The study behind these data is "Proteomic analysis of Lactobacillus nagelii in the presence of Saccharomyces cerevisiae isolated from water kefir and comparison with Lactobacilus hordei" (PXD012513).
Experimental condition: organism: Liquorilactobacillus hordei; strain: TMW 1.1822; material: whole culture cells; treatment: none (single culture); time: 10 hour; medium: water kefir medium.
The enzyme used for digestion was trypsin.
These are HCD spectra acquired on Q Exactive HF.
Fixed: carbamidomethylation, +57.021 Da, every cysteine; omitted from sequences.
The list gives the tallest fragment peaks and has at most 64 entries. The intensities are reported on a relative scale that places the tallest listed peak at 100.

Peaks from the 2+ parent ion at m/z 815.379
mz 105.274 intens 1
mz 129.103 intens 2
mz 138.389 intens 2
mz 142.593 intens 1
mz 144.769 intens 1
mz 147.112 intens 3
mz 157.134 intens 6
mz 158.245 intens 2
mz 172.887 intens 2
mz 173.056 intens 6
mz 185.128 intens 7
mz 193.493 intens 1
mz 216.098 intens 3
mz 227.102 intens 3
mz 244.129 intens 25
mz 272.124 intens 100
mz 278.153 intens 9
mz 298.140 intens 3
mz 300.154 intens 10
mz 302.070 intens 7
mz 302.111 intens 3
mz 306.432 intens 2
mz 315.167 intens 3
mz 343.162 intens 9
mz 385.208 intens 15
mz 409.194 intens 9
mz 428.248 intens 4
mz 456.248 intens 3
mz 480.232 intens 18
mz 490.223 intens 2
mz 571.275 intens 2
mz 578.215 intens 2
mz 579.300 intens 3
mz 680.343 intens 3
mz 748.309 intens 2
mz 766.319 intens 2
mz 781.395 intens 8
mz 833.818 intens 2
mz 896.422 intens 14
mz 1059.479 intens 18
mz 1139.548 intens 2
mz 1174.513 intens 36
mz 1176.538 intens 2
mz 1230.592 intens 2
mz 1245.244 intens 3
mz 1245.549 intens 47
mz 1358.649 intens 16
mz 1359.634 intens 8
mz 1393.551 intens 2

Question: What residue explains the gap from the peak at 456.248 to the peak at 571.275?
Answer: The two peaks differ by 115.027; this matches aspartate (D), residue mass 115.027.

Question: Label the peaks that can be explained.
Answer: 129.10: y1-H2O, 147.11: y1, 157.13: IA-CO internal, 173.06: b2, 185.13: IA internal, 244.13: a3, 272.12: b3, 278.15: y2, 300.15: IAD internal, 385.21: b4, 409.19: y3, 428.25: a5, 456.25: b5, 480.23: y4, 571.28: b6, 579.30: y5, 680.34: y6, 781.40: y7, 896.42: y8, 1059.48: y9, 1174.51: y10, 1245.55: y11

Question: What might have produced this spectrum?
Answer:
#1 DGVIADYDTTVAMMK (99%)

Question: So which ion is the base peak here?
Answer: The ion at m/z 272.124 is b3, corresponding to the first 3 residues (DGV), charge 1+.

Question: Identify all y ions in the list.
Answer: y1, y2, y3, y4, y5, y6, y7, y8, y9, y10 and y11.

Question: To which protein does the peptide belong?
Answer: Cell shape-determining protein MreB (mreB, A0A3Q8CLW9, Liquorilactobacillus nagelii), residues 70 to 84; it is shared, with other genes numbering 1.

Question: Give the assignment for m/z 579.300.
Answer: For m/z 579.300, the assignment is y5: the last 5 residues (VAMMK), charge 1+.